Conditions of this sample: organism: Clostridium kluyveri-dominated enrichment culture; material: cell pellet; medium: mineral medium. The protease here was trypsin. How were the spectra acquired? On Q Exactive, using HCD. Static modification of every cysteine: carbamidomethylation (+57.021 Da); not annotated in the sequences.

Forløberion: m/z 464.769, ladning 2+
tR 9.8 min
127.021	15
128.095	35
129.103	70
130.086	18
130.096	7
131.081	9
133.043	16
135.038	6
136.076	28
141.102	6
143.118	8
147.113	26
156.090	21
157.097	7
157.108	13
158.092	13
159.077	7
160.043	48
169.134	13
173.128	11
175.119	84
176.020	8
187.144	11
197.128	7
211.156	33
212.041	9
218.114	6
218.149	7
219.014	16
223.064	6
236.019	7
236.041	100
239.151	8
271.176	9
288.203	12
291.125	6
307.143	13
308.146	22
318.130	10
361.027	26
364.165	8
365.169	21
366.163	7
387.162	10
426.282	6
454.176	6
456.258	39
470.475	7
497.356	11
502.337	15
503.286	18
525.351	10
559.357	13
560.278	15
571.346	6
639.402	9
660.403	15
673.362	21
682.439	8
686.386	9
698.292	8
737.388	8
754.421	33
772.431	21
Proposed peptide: RVIGVGGDR - near certain
Molecular formula: C38H69N15O12; Intensity explained: 26%; Bonds covered: 6 of 8; Observed mass: 927.523 Da; Order taken from the database: G6-D8
Peak annotations:
- y1, 175.119
- p-NH3^2, 456.258
- b8, 754.421
- y7, 673.362
- y8, 772.431
- y6, 560.278
- y1-NH3, 158.092
- y1-H2O, 157.108
- a5, 497.356
- y4-NH3, 387.162
- b5, 525.351
- b2-NH3, 239.151
- b8-NH3, 737.388
- b4, 426.282